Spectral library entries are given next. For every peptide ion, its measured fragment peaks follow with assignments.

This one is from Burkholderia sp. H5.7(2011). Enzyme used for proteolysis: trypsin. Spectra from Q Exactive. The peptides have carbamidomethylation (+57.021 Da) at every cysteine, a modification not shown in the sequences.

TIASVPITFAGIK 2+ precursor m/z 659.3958
101.07	7	?
120.08	3	imm(F)
129.10	5	y1-H2O
136.08	3	?
142.12	4	?
143.12	4	?
147.11	3	y1
159.08	3	int(AS)
175.12	3	?
183.15	5	int(PI-CO)
185.13	3	int(IA)
187.14	100	a2
199.18	7	?
211.14	3	int(PI)
215.14	46	b2
227.18	2	?
240.13	6	?
254.15	2	?
268.17	2	b3-H2O
270.14	3	?
286.18	11	b3
294.18	4	int(PIT-H2O)
312.19	5	int(PIT)
317.22	5	y3
323.17	4	?
341.18	4	?
355.20	21	b4-H2O
365.22	2	?
373.21	6	b4
383.23	3	?
388.26	7	y4
389.26	3	?
423.76	3	y8(2+)
424.26	4	?
426.27	2	?
436.26	4	?
441.25	2	?
454.27	3	b5-H2O
459.26	2	int(PITF)
490.26	3	?
530.30	3	int(PITFA)
535.32	5	y5
569.31	3	?
570.31	3	?
587.32	5	int(PITFAG)
625.31	3	?
636.37	7	y6
637.38	9	?
673.41	3	?
700.41	2	?
701.41	4	?
724.38	3	?
750.47	2	?
846.51	34	y8
847.51	70	?
945.57	2	y9
946.59	6	?
979.51	4	?
1032.61	3	y10
1033.61	11	?
1086.64	2	?
1093.55	10	?
1103.65	6	y11
1104.65	33	?
Confidence: high, 99%